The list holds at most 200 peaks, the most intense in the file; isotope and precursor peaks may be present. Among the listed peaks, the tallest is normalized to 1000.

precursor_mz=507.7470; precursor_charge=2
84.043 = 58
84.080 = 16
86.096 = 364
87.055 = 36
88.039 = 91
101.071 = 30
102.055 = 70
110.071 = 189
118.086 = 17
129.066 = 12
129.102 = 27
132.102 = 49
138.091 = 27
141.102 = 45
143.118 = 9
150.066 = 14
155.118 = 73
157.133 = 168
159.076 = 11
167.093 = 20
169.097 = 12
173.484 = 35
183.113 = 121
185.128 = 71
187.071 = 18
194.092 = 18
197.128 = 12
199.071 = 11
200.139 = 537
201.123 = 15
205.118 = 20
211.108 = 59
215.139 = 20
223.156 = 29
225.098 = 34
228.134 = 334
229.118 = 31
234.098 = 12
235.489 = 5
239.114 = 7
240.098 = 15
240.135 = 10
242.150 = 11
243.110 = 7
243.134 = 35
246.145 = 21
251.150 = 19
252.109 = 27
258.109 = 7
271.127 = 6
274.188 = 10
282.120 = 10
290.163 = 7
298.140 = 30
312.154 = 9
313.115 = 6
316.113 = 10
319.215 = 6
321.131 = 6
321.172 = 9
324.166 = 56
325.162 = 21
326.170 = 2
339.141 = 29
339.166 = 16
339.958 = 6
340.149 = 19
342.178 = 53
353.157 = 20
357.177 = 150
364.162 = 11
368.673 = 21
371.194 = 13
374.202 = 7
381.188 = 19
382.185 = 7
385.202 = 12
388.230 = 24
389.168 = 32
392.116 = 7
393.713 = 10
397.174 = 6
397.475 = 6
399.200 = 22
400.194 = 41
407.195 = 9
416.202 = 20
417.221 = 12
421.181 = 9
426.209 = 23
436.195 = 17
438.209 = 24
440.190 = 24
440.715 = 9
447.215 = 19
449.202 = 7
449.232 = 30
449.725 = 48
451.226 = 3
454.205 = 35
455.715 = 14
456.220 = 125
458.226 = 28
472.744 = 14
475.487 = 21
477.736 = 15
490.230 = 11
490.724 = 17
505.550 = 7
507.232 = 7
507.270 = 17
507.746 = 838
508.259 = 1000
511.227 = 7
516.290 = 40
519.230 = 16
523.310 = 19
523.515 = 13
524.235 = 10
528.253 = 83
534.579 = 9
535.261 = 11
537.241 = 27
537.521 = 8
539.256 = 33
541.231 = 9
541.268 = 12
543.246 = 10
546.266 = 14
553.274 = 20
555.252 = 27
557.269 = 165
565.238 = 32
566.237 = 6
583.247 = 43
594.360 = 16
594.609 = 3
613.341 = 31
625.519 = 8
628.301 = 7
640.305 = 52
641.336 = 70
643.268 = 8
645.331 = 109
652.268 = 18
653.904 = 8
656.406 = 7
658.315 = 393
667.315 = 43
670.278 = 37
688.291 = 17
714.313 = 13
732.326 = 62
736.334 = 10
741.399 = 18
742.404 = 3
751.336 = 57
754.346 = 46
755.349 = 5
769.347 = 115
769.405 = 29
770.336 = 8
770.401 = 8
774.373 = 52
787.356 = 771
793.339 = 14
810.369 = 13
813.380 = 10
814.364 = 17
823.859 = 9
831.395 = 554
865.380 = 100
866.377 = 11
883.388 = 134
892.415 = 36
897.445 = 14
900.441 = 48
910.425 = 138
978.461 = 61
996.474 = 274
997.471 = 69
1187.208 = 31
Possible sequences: {"NLETTGGHSV": "99%"}
Molecular formula: C41H67N13O17
Calculated monoisotopic mass: 1013.4778 Da
Backbone bonds with an ion: 9 of 9
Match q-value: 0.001
Protein: Dual E2 ubiquitin-conjugating enzyme/E3 ubiquitin-protein ligase BIRC6 (BIRC6, Q9NR09)
Residues: 4644-4653
Protein's organism: Homo sapiens
Residues whose order the peaks leave open: none
Labelled peaks:
  118.086 y1
  205.118 y2
  342.178 y3
  399.200 y4
  456.220 y5
  557.269 y6
  658.315 y7
  787.356 y8
  900.441 y9
  228.134 b2
  357.177 b3
  458.226 b4
  810.369 b8
  449.202 b9++
  324.166 y3-H2O
  381.188 y4-H2O
  438.209 y5-H2O
  539.256 y6-H2O
  640.305 y7-H2O
  769.347 y8-H2O
  211.108 b2-NH3
  339.166 b3-H2O
  340.149 b3-NH3
  397.174 b8-NH3++
  87.055 a1
  200.139 a2
  507.746 prec++
  159.076 internal-TG
  215.139 internal-LE-CO
  225.098 internal-HS
  243.134 internal-LE
  252.109 internal-GGH
  282.120 internal-GHS
  339.141 internal-GGHS
  353.157 internal-TGGH
  389.168 internal-ETTG
  84.043 immonium E-H2O
  86.096 immonium L/I
  102.055 immonium E
  110.071 immonium H
Further peaks fit a co-eluting peptide: ALGEEQNRV [z=2] - b2 185.128, b3 242.150, y2 274.188, b4 371.194, y3 388.230, y4 516.290, y5 645.331, y6 774.373, y7 831.395

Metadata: Taxonomy: Homo sapiens. Conditions of this sample: run type: fraction series; strain: SK-N-MC expressing HLA-A*02:01; material: cells; health: Ewing sarcoma; treatment: untreated; extract: HLA class I peptides (bb7.2 immunoprecipitation); fraction: 10. No digest: the peptides were measured without adding a protease. The measurements were made on Orbitrap Fusion.